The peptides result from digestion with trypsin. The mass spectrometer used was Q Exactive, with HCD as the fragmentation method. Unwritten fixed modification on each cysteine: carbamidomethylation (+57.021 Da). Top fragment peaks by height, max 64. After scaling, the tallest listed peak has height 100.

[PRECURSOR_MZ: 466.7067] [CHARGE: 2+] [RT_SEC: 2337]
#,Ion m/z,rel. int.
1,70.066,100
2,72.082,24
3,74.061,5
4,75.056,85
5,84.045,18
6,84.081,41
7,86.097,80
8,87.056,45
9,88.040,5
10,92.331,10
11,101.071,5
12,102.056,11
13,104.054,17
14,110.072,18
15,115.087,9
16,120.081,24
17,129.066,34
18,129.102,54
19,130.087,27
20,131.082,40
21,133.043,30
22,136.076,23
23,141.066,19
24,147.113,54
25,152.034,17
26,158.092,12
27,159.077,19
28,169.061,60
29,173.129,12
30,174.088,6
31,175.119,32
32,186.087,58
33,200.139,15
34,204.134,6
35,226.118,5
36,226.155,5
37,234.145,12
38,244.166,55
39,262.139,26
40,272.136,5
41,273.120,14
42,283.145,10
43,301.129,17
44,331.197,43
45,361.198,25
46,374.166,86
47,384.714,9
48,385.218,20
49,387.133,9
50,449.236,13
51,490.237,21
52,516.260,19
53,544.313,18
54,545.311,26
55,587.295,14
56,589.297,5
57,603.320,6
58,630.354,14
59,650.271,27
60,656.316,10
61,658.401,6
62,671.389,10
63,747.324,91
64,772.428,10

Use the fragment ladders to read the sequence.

For precursor m/z 466.7067 and charge 2+: neutral mass 931.399 Da.

y series, read from the C-terminus, beginning at water plus a proton (19.018):
y1 175.119: +156.101 = R
y2 361.198: +186.079 = W
y3 490.237: +129.039 = E
y4 650.271: +160.034 = C(+57.02)
y5 747.324: +97.053 = P
Remainder from the last y ion to MH+: 185.08 = a gap that may be A + N, or G + Q (this step gives no order)

These steps get as far as [185.08]PCEWR, leaving the gaps open.

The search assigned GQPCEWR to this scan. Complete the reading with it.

GQ weighs 185.080, for the gap of 185.08.
Its calculated mass is 931.397 Da, and the precursor gives 931.399.

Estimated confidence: near certain
Peak identities:
- Imm-P, 70.066
- Imm-E-H2O, 84.045
- Imm-Q, 101.071
- Imm-E, 102.056
- Imm-C(cam), 133.043
- a2, 158.092
- b2-NH3, 169.061
- y1, 175.119
- b2, 186.087
- y2, 361.198
- y5²⁺, 374.166
- int. PCE, 387.133
- y3, 490.237
- y4, 650.271
- y5, 747.324